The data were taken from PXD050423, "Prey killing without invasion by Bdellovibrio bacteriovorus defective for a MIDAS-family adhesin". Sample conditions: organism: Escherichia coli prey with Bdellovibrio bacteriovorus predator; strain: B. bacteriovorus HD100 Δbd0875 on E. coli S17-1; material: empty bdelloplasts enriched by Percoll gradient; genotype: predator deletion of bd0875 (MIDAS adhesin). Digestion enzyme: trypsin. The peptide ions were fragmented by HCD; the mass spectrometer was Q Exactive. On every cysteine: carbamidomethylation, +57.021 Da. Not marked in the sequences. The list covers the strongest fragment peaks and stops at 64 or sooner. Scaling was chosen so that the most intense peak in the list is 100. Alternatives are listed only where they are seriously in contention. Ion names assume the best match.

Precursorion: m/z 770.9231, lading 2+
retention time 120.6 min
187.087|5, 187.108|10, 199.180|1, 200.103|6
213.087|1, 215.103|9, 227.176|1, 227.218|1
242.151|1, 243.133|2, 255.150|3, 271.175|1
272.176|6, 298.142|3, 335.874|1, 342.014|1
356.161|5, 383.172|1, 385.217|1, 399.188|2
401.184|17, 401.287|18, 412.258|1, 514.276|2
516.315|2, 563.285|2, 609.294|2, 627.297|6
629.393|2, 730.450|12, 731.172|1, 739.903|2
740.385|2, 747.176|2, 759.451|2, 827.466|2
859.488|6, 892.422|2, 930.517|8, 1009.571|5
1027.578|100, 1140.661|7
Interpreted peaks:
187.108,a2
199.180,LI-28 internal
215.103,b2
227.176,LI internal
271.175,y2-17
298.142,PAE internal
383.172,b3-18
399.188,PAET internal
401.184,b3
401.287,y3
516.315,y4
627.297,PAETLD internal
629.393,y5
730.450,y6
859.488,y7
930.517,y8
1009.571,y9-18
1027.578,y9
1140.661,y10
Top hit: DVWLPAETLDLIR
Estimated confidence: very high
Lower-ranked matches: none close
PTMs: none | Monoisotopic mass: 1539.8297 Da | Error: +1.3 ppm | Cleavages seen: 9 of 12 | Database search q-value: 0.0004 | Cleavage: one end was not made by the enzyme | Order not shown by the fragments: D1-V2, L11-R13